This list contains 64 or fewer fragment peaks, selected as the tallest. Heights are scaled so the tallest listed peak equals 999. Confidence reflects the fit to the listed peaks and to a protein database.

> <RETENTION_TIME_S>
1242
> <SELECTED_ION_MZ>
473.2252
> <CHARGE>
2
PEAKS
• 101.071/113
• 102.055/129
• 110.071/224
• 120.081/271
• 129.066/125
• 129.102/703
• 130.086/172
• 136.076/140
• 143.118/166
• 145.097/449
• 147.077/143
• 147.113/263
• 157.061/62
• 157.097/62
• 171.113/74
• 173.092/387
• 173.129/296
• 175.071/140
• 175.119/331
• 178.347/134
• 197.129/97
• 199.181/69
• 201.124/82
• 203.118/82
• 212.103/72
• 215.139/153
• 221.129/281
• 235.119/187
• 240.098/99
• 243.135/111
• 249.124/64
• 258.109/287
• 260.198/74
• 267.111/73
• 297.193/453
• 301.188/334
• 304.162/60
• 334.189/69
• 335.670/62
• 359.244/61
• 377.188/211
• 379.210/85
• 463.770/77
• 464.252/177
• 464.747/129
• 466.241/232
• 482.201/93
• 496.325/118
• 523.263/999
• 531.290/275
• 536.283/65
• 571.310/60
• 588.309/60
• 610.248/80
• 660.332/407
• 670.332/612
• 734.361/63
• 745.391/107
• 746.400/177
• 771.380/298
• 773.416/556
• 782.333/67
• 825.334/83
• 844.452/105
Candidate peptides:
- SSTFGSGFR [99%]
Modifications: none
Elemental formula: C41H60N12O14
Calculated monoisotopic mass: 944.4352 Da
Precursor error: +0.7 ppm
Bonds covered: 6 of 8
Order not shown by the fragments: G7-F8
Interpreted peaks: 523.263 y5, 670.332 y6, 175.119 y1, 771.380 y7, 258.109 b3-H2O, 120.081 imm. F, 466.241 y4, 377.188 y7-H2O²⁺, 147.077 a2, 175.071 b2, 379.210 y3, 157.061 b2-H2O, 335.670 y6²⁺

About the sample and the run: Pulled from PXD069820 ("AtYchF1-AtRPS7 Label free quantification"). Taxonomy: Arabidopsis thaliana. Label-free proteomics of Arabidopsis seedlings overexpressing AtYchF1 or AtRPS7 in their respective knockdown mutant backgrounds. Lines expressing interaction-deficient mutant forms are included to assess the functional significance of the YchF1–RPS7 interaction, with Columbia wild type as a control. Total protein from 11-day-old whole seedlings, chloroform-methanol precipitation, urea lysis, DTT/iodoacetamide, overnight tryptic digestion, C18 desalting; label-free LC-MS/MS on an Orbitrap Fusion Lumos. Recorded for this sample: material: whole seedlings; time: 11 days old. Proteins were subjected to digestion with trypsin. These are HCD spectra acquired on Orbitrap Fusion Lumos.